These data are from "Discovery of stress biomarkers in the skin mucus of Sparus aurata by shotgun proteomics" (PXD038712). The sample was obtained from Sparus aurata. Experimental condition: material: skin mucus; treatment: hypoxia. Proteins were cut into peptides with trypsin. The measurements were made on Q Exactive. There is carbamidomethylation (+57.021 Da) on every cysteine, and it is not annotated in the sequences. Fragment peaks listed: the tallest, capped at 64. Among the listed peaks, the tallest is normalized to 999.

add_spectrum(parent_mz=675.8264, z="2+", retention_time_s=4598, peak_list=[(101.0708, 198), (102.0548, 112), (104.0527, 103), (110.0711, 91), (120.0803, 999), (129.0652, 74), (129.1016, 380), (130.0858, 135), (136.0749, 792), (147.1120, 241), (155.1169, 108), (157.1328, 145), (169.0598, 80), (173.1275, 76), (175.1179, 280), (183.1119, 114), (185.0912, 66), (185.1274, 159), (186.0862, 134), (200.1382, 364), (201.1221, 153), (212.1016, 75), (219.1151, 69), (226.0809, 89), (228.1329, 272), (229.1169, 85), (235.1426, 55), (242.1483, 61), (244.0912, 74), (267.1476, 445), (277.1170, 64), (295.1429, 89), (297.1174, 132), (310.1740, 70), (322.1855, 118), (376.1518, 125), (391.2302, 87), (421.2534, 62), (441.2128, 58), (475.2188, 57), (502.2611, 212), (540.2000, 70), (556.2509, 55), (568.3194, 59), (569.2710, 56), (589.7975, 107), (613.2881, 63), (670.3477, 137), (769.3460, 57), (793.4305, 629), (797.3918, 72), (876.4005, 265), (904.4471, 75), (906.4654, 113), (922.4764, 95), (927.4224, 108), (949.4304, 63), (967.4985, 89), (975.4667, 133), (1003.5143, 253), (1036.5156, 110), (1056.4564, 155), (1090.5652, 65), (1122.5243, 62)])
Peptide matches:
1) EGQNEPQFVFR: 99%
Elemental formula: C60H87N17O19
Calculated monoisotopic mass: 1349.6364 Da
Precursor error: +1.4 ppm
Matched intensity: 29%
From protein: Phosphatidylinositol 4-phosphate 3-kinase C2 domain-containing subunit alpha (PIK3C2A, A0A671YHS2)
Location: 1491-1501
Precursor neutral mass: 1349.638 Da
Peak identities: imm(Q) at 101.0708 | a_1 at 102.0548 | imm(F) at 120.0803 | b_2-H2O at 169.0598 | y_1 at 175.1179 | b_3-H2O at 297.1174 | y_2 at 322.1855 | y_3 at 421.2534 | b_5-H2O at 540.2000 | y_4 at 568.3194 | y_6 at 793.4305 | y_7 at 922.4764 | y_8 at 1036.5156
Likely also present: FFEGTAEQMYK (2+, m/z 675.81): y_1 at 147.1120 | b_2 at 295.1429 | y_2 at 310.1740 | y_3 at 441.2128 | y_4 at 569.2710 | y_6 at 769.3460 | y_8 at 927.4224 | y_9 at 1056.4564